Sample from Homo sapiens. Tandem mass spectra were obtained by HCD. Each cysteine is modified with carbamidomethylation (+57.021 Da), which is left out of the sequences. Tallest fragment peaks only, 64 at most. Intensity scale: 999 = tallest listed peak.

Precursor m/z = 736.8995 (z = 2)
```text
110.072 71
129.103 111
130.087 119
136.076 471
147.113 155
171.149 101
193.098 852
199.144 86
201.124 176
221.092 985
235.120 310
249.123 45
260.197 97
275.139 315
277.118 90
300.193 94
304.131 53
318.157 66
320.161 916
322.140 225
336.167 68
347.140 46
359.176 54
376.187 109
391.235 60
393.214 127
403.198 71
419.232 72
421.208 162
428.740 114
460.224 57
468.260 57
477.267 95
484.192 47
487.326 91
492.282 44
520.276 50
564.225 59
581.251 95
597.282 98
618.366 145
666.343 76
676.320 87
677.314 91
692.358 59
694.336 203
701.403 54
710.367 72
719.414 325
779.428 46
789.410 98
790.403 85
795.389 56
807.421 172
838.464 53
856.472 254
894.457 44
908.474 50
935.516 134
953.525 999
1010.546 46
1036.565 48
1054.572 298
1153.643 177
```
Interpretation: GYVVTPHTMNLLK
Confidence: high
PTMs: none; Calculated mass: 1471.7857 Da; Matched intensity: 77%; Bond coverage: 10 of 12; Protein: Glutamine--tRNA ligase (QARS1, P47897); Residues: 242-254; Residues the ladder does not order: G1-Y2, N10-L11
Identified fragments:
| m/z | ion |
|---|---|
| 110.07 | immonium H |
| 129.10 | y1-H2O |
| 130.09 | y1-NH3 |
| 136.08 | immonium Y |
| 147.11 | y1 |
| 171.15 | int(VV-CO) |
| 193.10 | a2 |
| 199.14 | int(VV) |
| 201.12 | int(VT) |
| 221.09 | b2 |
| 235.12 | int(PH) |
| 260.20 | y2 |
| 300.19 | int(VVT) |
| 318.16 | int(TPH-H2O) |
| 320.16 | b3 |
| 336.17 | int(TPH) |
| 347.14 | int(TMN) |
| 359.18 | int(MNL) |
| 391.24 | a4 |
| 419.23 | b4 |
| 428.74 | y7++ |
| 460.22 | int(TMNL) |
| 468.26 | y8-H2O++ |
| 477.27 | y8++ |
| 487.33 | y4 |
| 492.28 | a5 |
| 520.28 | b5 |
| 581.25 | int(PHTMN) |
| 618.37 | y5 |
| 694.34 | int(PHTMNL) |
| 701.40 | y6-H2O |
| 719.41 | y6 |
| 838.46 | y7-H2O |
| 856.47 | y7 |
| 935.52 | y8-H2O |
| 953.53 | y8 |
| 1036.57 | y9-H2O |
| 1054.57 | y9 |
| 1153.64 | y10 |